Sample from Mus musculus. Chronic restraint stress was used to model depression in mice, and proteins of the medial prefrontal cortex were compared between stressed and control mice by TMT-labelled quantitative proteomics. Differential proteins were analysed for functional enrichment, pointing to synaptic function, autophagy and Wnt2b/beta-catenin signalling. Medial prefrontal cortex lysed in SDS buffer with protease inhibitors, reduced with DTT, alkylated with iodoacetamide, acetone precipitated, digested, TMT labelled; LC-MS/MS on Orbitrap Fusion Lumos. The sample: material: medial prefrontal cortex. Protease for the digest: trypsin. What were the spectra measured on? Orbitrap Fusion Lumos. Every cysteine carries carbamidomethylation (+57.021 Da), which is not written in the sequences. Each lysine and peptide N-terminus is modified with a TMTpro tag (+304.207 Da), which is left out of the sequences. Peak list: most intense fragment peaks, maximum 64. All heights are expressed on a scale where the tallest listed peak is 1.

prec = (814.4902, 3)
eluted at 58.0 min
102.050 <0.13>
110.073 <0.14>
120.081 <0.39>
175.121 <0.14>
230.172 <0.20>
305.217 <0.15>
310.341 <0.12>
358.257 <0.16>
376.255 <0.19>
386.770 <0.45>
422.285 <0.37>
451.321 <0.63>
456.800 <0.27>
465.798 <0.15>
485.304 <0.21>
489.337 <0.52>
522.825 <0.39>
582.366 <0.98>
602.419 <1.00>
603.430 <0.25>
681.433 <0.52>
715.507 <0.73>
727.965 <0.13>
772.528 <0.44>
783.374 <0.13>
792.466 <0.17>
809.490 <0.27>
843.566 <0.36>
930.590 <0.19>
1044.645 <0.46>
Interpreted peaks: 602.42 b3, 582.37 y2, 715.51 b4, 451.32 y1, 489.34 b2, 681.43 y3, 1044.65 b9, 772.53 b5, 120.08 immonium F, 843.57 b6, 809.49 y4, 930.59 b7, 376.26 b1, 792.47 y4-17, 305.22 whole tag
Peptide: ALILGASGGVGTFAIQVMK
Confidence in the match: almost certain
Runners-up: nothing close
Modifications: only the fixed ones
Formula: C99[13C]14H191N23[15N]4O29S
Intensity explained: 68%
Protein's organism: Mus musculus
Observed mass: 2440.449 Da
Residues whose order the peaks leave open: V10-I15